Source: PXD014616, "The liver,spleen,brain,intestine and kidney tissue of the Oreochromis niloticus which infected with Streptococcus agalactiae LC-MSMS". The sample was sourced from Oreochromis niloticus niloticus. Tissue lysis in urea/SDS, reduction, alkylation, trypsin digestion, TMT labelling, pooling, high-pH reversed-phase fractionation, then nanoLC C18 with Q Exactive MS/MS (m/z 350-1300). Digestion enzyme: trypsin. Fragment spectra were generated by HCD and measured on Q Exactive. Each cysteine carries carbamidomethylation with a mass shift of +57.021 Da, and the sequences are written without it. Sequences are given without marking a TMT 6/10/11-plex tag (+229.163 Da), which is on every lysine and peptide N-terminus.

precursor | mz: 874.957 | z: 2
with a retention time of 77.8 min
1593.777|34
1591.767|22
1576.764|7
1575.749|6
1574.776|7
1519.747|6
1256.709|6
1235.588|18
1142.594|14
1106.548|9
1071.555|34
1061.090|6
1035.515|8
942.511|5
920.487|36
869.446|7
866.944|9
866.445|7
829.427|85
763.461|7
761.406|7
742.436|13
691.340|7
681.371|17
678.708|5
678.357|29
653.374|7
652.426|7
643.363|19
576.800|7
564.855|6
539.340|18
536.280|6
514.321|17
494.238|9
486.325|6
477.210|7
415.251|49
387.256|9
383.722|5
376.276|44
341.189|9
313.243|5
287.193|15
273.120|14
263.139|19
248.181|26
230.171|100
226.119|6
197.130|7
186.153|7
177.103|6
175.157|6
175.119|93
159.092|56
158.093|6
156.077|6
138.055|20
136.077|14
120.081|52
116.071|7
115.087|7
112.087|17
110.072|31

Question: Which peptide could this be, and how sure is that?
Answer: GQVEADIEALGFDR - high, 99%

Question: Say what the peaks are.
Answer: 112.09 is Imm-R-NH3; 120.08 is Imm-F; 158.09 is y1-NH3; 175.12 is y1; 230.17 is tag ion; 273.12 is y2-NH3; 287.19 is b1; 387.26 is a2; 415.25 is b2; 477.21 is y4-NH3; 486.33 is a3; 494.24 is y4; 514.32 is b3; 643.36 is b4; 678.36 is y6; 829.43 is b6; 866.45 is precursor-NH3^2; 866.94 is precursor-NH3^2 13C; 920.49 is y8; 942.51 is b7; 1035.52 is y9; 1071.56 is b8; 1106.55 is y10; 1142.59 is b9; 1235.59 is y11

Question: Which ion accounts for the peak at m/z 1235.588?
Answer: Ion: y11. m/z: 1235.588. Corresponds to the last 11 residues (EADIEALGFDR), charge 1+.

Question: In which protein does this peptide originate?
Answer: Protein HTATIP2 (HTATIP2, I3JJG7), residues 188 to 201.